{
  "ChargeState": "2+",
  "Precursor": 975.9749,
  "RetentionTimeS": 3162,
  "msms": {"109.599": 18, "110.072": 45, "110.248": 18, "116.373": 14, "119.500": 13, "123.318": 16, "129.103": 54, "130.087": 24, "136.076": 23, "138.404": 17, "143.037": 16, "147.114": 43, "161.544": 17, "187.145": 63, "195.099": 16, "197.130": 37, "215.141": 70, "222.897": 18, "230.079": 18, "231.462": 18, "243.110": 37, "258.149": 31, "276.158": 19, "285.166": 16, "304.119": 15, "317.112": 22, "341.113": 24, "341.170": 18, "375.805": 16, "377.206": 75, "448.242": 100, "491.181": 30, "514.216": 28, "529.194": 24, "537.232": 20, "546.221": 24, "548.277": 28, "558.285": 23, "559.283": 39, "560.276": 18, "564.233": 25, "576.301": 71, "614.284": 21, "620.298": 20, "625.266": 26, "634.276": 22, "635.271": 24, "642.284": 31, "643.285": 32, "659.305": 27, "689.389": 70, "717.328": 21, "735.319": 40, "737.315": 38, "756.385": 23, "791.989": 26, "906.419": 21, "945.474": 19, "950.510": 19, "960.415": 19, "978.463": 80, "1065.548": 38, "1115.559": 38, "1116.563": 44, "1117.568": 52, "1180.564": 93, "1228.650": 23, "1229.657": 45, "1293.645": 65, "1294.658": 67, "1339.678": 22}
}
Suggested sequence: ITSDNQLDDM[+15.9949]ILQATEK (confident, 99%)
Modifications: oxidation on M10 | Molecular formula: C80H135N21O33S | Monoisotopic mass: 1949.9252 Da | Precursor error: +5.2 ppm | Share of listed intensity explained: 36% | Bond coverage: 8 of 16 | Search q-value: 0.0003
Assigned peaks: y1 at 147.114; y2 at 276.158; y3 at 377.206; y4 at 448.242; y5 at 576.301; y6 at 689.389; b2 at 215.141; b6 at 659.305; y1-H2O at 129.103; y1-NH3 at 130.087; y2-H2O at 258.149; y11-CH4SO at 1228.650; b2-H2O at 197.130; b5-NH3 at 514.216; b6-NH3 at 642.284; a2 at 187.145; TSD internal at 304.119; SDN internal at 317.112; LDDM[+15.9949] internal at 491.181

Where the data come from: Species of origin: Saccharomyces cerevisiae. Sample conditions: material: mitochondria; genotype: fmp40 deletion; method: Orbitrap Exploris 480, DDA positive mode. Proteolysis: trypsin. The method of fragmentation was HCD.